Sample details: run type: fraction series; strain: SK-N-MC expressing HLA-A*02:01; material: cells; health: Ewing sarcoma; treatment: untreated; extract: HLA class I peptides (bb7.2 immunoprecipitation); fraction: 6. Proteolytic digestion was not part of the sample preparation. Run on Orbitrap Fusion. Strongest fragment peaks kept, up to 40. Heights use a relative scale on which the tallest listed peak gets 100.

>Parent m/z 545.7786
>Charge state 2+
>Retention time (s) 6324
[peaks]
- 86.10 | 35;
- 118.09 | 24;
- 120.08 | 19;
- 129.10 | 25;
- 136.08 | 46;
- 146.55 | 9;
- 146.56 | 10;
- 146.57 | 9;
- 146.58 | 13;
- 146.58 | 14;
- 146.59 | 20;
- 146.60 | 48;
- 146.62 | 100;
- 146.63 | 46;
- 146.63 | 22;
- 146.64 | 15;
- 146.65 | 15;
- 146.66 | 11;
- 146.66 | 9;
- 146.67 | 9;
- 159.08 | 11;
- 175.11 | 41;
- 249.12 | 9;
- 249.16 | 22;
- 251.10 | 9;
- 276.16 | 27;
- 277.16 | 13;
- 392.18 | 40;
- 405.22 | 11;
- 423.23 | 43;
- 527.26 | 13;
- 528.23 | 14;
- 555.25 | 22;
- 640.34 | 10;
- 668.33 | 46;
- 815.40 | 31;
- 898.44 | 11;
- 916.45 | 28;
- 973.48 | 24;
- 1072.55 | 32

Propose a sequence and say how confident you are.
YLDYIFTGV (high)

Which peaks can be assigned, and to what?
[(668.33, "b5"), (136.08, "immonium Y"), (423.23, "y4"), (175.11, "y2"), (392.18, "b3"), (86.10, "immonium L/I"), (815.40, "b6"), (916.45, "b7"), (276.16, "y3"), (118.09, "y1"), (973.48, "b8"), (249.16, "a2"), (555.25, "b4"), (120.08, "immonium F"), (527.26, "a4"), (277.16, "b2"), (159.08, "internal TG"), (405.22, "y4-H2O"), (898.44, "b7-H2O"), (640.34, "a5"), (249.12, "internal FT")]

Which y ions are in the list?
y1, y2, y3 and y4.

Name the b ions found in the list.
b2, b3, b4, b5, b6, b7 and b8.

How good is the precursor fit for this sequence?
The calculated value is m/z 545.7764, and the resulting error is +4.0 ppm.